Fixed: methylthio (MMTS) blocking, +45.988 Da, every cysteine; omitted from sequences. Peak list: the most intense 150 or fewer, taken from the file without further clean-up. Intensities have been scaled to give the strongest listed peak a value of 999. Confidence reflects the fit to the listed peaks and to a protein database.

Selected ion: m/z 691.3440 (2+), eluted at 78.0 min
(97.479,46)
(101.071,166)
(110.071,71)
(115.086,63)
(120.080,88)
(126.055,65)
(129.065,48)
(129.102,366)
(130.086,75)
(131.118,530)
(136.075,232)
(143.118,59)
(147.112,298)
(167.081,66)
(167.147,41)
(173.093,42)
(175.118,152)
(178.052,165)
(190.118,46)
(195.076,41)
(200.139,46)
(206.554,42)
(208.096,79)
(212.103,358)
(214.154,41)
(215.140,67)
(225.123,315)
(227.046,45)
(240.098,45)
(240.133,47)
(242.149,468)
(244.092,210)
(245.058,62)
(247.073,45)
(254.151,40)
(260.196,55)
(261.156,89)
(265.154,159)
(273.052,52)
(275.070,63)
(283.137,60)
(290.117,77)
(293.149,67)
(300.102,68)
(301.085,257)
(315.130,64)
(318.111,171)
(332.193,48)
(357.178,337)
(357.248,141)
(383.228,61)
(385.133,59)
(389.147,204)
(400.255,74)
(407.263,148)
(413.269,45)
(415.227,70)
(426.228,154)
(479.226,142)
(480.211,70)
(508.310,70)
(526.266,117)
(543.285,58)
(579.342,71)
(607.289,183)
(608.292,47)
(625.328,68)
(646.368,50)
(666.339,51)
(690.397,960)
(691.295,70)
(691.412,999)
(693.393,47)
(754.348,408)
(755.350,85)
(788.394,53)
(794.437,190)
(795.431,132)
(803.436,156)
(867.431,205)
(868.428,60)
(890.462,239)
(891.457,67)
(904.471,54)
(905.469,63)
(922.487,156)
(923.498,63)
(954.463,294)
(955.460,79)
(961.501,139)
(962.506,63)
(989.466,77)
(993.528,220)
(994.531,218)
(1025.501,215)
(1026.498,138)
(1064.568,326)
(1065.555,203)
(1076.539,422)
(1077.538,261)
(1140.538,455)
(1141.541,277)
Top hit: IQDASLFQM[Oxidation]ANK (confidence 0.99)
Mods: oxidation on M9
Chemical formula: C59H96N16O20S
Theoretical neutral mass: 1380.6708 Da
Precursor error: +1.9 ppm
Explained intensity: 38%
Bond coverage: 10 of 11
From protein: Guanine nucleotide-binding protein subunit beta (STE4, P18851)
Order taken from the database: I1-Q2
Peak annotations:
- 101.071: immonium Q
- 120.080: immonium F
- 129.102: y1-H2O
- 130.086: y1-NH3
- 147.112: y1
- 214.154: a2
- 225.123: b2-NH3
- 242.149: b2
- 261.156: y2
- 315.130: internal-QDA
- 332.193: y3
- 357.178: b3
- 415.227: y4-CH4SO
- 479.226: y4
- 543.285: y5-CH4SO
- 607.289: y5
- 608.292: y5+i
- 754.348: y6
- 755.350: y6+i
- 803.436: y7-CH4SO
- 867.431: y7
- 868.428: y7+i
- 954.463: y8
- 955.460: y8+i
- 1025.501: y9
- 1026.498: y9+i
- 1076.539: y10-CH4SO
- 1077.538: y10-CH4SO+i
- 1140.538: y10
- 1141.541: y10+i

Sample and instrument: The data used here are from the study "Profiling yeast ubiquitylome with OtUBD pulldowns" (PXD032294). Source organism: Saccharomyces cerevisiae. Yeast grown in YPD to mid-log phase and lysed by cryogrinding with NEM. Lysate was native or urea-denatured, then pulled down with OtUBD or control resin and eluted with glycine pH 2.5. Proteins were MMTS-alkylated, trypsin-digested and analysed by LC-MS/MS on a Q Exactive. Experimental condition: material: whole cell lysate, affinity pulldown eluate; medium: YPD; time: mid-exponential phase. Cleaved with trypsin. Analysis was carried out on Q Exactive.